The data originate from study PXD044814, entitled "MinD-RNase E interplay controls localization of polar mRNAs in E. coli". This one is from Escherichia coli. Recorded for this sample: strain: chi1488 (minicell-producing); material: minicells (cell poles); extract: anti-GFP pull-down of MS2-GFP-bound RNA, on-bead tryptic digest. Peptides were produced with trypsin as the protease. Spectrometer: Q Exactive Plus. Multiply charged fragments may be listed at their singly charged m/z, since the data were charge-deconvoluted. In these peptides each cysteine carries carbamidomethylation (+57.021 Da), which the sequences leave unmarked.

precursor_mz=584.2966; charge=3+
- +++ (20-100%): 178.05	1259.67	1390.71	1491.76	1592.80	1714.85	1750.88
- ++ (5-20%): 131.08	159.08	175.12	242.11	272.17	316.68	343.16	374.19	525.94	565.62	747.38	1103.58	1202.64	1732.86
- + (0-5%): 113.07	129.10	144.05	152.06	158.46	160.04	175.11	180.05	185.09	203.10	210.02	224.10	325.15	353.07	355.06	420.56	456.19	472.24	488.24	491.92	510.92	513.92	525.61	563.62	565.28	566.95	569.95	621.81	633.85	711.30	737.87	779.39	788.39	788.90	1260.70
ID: GTTTMGVKLDDATRER [0.99]
Theoretical neutral mass: 1749.8679 Da | Precursor mass error: +0.0 ppm | Bond coverage: 11 of 15 | Protein: Bifunctional protein PutA (putA, P09546) | Residues: 2-17 | Measured neutral mass: 1749.868 Da | Order not shown by the fragments: L9-D10, A12-E15
Identified fragments:
1750.88: p
1592.80: y14
1259.67: y11
1491.76: y13
1390.71: y12
1103.58: y9
316.68: y5++
374.19: y6++
1202.64: y10
343.16: b4-H2O
242.11: b3-H2O
747.38: y6
131.08: a2
159.08: b2
565.62: y15+++ isotope
175.12: y1
488.24: y8++
565.28: y15+++
737.87: y13-NH3++
185.09: internal TT-H2O
203.10: internal TT
788.39: y14-NH3++
472.24: internal KLDD
175.11: internal TT-CO